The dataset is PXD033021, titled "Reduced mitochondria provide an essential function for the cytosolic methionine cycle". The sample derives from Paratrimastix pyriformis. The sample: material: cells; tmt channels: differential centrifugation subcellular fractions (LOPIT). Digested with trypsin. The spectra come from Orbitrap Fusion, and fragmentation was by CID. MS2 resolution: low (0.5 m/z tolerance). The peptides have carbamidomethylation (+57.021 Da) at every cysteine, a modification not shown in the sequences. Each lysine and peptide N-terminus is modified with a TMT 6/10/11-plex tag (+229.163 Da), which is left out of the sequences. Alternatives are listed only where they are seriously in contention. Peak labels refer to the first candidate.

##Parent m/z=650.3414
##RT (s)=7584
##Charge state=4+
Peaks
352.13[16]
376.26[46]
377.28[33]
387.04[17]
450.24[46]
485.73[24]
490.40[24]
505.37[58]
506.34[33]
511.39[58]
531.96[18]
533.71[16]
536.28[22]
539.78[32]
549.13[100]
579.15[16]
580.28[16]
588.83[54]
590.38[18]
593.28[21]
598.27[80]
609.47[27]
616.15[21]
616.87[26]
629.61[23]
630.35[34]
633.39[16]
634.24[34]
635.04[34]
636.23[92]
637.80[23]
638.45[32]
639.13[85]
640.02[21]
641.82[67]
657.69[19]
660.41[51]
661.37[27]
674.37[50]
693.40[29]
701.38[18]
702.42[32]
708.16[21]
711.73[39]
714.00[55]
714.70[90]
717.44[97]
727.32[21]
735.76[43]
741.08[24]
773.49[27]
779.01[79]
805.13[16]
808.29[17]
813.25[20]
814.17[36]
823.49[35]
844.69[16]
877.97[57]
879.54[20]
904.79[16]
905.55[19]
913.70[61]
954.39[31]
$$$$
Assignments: 450.24: y4, 490.40: b2, 579.15: y5, 598.27: y10++ or b14+++, 609.47: y16+++, 634.24: b10++, 636.23: b15+++, 660.41: b4, 661.37: b4 isotope, 693.40: y6, 702.42: b11++, 773.49: b5, 813.25: y14++, 844.69: b6, 877.97: y15++, 913.70: y16++, 954.39: y8
Sequence: FLVAIAEGVHHQLFNNEAGM(+15.99)R (0.99)
Modifications: oxidation on M20
Formula: C113[13C]4H181N32[15N]O32S
Precursor mass error: -0.4 ppm
Matched intensity: 29%
Bonds covered: 11 of 20
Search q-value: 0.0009
Protein match: Importin alpha re-exporter (PAPYR_7911, A0ABQ8UGG4)
Taxon: Paratrimastix pyriformis
Measured neutral mass: 2597.336 Da